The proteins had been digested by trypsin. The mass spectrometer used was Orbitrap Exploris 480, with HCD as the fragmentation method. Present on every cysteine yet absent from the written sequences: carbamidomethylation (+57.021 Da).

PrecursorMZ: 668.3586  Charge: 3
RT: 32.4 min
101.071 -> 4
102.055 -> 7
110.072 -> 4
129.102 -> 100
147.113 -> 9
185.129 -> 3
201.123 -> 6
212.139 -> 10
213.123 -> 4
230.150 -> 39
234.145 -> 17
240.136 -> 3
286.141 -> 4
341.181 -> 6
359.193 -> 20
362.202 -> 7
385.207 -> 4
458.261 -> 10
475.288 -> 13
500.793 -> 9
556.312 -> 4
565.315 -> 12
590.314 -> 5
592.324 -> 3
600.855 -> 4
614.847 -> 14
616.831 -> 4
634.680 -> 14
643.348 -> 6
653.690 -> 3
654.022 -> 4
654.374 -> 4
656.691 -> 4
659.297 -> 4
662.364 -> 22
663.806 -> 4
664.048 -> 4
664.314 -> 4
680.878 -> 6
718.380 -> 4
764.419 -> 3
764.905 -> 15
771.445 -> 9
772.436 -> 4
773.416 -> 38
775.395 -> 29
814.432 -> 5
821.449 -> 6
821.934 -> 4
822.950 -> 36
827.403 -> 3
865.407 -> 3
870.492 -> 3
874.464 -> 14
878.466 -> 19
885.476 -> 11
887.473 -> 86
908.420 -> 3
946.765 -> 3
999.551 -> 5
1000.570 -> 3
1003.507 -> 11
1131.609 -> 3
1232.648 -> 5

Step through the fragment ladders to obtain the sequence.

Given a precursor m/z of 668.3586 and a charge of 3+, the neutral mass equals 2002.054 Da.

y ladder (C-terminus first), start = water + proton (19.018):
y1 147.113: +128.095 = K
y2 234.145: +87.032 = S
y3 362.202: +128.057 = Q
y4 475.288: +113.086 = L/I
y5 590.314: +115.026 = D
y6 718.380: +128.066 = Q
y7 775.395: +57.015 = G
y8 874.464: +99.069 = V
y9 1003.507: +129.043 = E
y10 1131.609: +128.102 = K
y11 1232.648: +101.039 = T
MH+ exceeds the last y ion by 770.41, corresponding to a gap, not read here

Start at 1.007 (a proton) and follow the b series from the N-terminus:
b2 230.150: +229.143 = a gap consistent with K + T
b3 359.193: +129.043 = E
b4 458.261: +99.068 = V
b6 643.348: +185.087 = a gap consistent with A + N, or G + Q
b7 771.445: +128.097 = K
b9 1000.570: +229.125 = a gap consistent with K + T, or Q + T

Combined: <gap 229.143>EV<gap 185.087>KTKEVGQDLQSK. These steps give only the mass of each gap. Any L could be I.

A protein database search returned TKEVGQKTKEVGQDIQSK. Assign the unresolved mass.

229.143 Da is TK, whose residues add up to 229.143.
185.087 Da is GQ, whose residues add up to 185.080.
Calculated mass 2002.069 Da; observed 2002.054 Da.

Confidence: 90%
Annotated peaks:
imm. Q 101.07
imm. E 102.06
y1-H2O 129.10
y1 147.11
b2-H2O 212.14
b2-NH3 213.12
b2 230.15
y2 234.15
internal EVG 286.14
b3-H2O 341.18
b3 359.19
y3 362.20
b4 458.26
y4 475.29
b9(2+) 500.79
b10-H2O(2+) 556.31
b10(2+) 565.32
y5 590.31
b11(2+) 614.85
y11(2+) 616.83
y17(3+) 634.68
b6 643.35
p-H2O(3+) 662.36
y12(2+) 680.88
y6 718.38
y14-H2O(2+) 764.42
b14(2+) 764.91
b7 771.45
y14(2+) 773.42
y7 775.40
y15-NH3(2+) 814.43
b15(2+) 821.45
y15(2+) 822.95
y8 874.46
y16-H2O(2+) 878.47
b16(2+) 885.48
y16(2+) 887.47
b9 1000.57
y9 1003.51
y10 1131.61
y11 1232.65